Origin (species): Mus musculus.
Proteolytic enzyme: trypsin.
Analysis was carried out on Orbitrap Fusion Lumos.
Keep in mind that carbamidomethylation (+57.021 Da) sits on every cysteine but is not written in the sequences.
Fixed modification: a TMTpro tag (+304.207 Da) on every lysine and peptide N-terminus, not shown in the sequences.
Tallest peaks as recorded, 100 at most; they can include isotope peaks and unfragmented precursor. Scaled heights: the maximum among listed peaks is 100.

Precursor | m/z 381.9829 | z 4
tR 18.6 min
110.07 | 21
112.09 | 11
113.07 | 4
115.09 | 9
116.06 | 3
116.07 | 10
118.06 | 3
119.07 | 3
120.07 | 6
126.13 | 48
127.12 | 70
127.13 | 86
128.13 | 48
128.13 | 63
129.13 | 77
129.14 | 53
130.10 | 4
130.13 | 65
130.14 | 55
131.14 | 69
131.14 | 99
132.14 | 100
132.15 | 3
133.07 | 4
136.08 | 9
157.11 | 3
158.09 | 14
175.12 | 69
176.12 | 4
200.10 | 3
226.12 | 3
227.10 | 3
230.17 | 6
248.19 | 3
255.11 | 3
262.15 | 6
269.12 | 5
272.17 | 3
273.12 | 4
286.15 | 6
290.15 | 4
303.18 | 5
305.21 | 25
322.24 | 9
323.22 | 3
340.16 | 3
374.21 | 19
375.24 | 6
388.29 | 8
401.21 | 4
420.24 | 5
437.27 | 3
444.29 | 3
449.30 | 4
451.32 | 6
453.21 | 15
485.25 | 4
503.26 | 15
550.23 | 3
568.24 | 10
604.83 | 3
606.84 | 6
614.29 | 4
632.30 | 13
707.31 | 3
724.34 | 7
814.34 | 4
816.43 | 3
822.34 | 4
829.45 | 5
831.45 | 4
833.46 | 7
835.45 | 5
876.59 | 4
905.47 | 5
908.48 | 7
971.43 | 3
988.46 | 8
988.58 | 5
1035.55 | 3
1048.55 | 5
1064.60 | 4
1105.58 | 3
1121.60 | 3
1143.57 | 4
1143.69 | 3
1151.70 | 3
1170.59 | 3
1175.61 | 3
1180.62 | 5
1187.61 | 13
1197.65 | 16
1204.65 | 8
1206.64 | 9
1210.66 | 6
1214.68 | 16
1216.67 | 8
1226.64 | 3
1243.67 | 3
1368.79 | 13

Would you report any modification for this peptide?
No reportable modification.

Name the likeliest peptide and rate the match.
RKEEAQR
Estimated confidence: 99%

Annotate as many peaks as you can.
m/z 175.12: y1+
m/z 303.18: y2+
m/z 374.21: y3+
m/z 503.26: y4+
m/z 632.30: y5+
m/z 1064.60: y6+
m/z 1151.70: b4+
m/z 157.11: y1-H2O+
m/z 158.09: y1-NH3+
m/z 286.15: y2-NH3+
m/z 485.25: y4-H2O+
m/z 614.29: y5-H2O+
m/z 876.59: b2-NH3+
m/z 112.09: immonium R-NH3
m/z 305.21: intact tag
m/z 126.13: tag reporter
m/z 127.12: tag reporter
m/z 127.13: tag reporter
m/z 128.13: tag reporter
m/z 128.13: tag reporter
m/z 129.13: tag reporter
m/z 129.14: tag reporter
m/z 130.13: tag reporter
m/z 130.14: tag reporter
m/z 131.14: tag reporter
m/z 131.14: tag reporter
m/z 132.14: tag reporter
m/z 132.15: tag reporter
m/z 176.12: y1+ iso1

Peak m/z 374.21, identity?
The signal at m/z 374.21 corresponds to y3+, namely the last 3 residues (AQR), charge 1+.

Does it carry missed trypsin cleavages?
2 found, after R1 and K2.